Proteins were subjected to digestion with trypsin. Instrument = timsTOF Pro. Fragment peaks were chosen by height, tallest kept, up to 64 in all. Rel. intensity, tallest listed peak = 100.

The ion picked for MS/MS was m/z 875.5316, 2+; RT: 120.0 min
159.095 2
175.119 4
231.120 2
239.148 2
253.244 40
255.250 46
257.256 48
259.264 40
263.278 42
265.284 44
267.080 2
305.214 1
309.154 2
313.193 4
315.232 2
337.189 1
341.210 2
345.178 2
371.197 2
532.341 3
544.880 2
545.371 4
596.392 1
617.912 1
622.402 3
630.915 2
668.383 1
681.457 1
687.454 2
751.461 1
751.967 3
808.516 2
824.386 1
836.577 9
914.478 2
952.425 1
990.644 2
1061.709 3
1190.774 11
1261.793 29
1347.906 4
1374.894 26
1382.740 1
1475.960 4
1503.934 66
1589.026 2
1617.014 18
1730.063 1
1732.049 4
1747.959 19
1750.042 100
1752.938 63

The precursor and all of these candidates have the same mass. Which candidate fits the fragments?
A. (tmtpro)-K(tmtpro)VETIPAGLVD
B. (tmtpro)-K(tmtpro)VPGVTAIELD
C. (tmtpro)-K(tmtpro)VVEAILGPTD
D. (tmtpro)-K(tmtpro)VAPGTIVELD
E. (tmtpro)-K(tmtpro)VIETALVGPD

Select B ((tmtpro)-K(tmtpro)VPGVTAIELD). Series b and y, matched ions: 3 for A, 9 for B, 4 for C, 6 for D and 3 for E.

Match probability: 0.99
What each peak is:
tag ion 305.214
b5²⁺ 545.371
b7-H2O²⁺ 622.402
b2 836.577
y9 914.478
b4 990.644
b6 1190.774
b7 1261.793
b8 1374.894
b9 1503.934
a10 1589.026
b10 1617.014
prec 1750.042